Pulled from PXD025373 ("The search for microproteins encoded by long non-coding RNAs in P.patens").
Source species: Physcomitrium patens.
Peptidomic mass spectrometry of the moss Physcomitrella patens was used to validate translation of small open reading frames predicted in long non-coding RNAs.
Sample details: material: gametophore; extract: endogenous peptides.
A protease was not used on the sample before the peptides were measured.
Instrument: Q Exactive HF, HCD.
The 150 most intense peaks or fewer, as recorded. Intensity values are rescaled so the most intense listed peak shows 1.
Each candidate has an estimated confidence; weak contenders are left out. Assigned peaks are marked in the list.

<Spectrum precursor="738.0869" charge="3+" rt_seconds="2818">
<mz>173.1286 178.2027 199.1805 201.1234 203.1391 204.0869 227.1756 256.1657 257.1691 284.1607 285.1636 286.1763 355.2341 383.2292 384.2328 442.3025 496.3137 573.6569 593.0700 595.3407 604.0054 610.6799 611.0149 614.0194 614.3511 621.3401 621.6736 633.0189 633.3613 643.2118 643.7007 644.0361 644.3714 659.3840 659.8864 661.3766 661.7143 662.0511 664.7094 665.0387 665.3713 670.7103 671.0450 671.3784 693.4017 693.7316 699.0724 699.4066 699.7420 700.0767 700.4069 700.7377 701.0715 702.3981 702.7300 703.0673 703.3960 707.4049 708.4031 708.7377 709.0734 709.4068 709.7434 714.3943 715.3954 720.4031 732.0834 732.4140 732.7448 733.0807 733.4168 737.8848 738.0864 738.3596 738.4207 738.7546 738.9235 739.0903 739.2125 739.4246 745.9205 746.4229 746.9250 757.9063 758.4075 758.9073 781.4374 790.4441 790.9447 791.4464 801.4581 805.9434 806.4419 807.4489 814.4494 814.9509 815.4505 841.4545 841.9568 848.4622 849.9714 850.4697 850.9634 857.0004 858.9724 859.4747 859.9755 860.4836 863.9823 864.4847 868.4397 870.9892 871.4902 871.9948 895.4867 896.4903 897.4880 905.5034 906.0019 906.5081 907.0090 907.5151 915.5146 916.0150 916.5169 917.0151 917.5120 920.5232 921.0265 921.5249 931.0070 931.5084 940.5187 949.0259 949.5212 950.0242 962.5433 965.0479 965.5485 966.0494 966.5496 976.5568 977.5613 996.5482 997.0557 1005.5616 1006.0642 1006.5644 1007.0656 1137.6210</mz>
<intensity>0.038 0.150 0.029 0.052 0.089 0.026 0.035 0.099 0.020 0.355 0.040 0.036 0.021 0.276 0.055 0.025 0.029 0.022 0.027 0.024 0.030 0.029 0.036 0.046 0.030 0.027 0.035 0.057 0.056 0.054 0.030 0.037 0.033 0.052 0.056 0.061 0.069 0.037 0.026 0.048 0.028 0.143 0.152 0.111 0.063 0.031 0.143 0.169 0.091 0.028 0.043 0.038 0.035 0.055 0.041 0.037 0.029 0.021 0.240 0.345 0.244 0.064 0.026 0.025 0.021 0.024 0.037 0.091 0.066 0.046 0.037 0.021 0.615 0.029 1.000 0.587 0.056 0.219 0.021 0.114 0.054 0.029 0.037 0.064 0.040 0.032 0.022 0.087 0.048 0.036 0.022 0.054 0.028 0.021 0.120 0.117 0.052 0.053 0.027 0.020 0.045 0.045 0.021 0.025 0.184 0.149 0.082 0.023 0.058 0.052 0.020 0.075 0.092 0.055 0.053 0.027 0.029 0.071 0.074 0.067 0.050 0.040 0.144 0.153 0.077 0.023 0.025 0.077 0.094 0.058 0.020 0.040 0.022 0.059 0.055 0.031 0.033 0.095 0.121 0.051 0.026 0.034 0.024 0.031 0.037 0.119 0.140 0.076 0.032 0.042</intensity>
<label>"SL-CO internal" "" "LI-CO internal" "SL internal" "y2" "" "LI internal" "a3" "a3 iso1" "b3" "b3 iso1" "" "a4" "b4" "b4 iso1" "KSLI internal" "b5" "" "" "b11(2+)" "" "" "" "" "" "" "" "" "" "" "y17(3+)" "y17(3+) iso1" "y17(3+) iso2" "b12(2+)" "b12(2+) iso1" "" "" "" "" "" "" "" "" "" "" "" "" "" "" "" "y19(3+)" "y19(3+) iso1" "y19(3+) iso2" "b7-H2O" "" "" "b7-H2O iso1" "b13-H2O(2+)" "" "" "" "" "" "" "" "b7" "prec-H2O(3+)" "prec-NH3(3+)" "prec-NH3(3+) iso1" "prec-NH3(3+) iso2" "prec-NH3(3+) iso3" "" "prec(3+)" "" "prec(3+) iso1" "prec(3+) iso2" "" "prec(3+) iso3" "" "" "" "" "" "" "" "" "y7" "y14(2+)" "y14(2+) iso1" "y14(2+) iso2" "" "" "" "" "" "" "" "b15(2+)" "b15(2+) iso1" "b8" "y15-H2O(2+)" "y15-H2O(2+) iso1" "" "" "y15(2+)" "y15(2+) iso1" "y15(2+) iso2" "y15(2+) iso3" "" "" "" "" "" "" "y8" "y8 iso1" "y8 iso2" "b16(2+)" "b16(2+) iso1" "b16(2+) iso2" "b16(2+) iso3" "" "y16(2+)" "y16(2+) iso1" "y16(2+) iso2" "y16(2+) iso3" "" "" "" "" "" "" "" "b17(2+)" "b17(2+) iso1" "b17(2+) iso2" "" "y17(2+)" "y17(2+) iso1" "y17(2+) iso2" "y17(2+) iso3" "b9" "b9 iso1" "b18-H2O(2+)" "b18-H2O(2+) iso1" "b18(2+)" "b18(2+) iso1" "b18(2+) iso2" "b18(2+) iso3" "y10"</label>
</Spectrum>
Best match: (+42.01)-AGLVIHSQKVNKNSYKSLIA (prob. 99%)
PTMs: acetylation on the N-terminus; Formula: C99H166N28O29; Precursor error: +0.6 ppm; Intensity explained: 60%; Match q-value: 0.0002; Taxon: Physcomitrium patens; Precursor neutral mass: 2211.239 Da; Residues whose order the peaks leave open: G2-L3, S14-Y15, I19-A20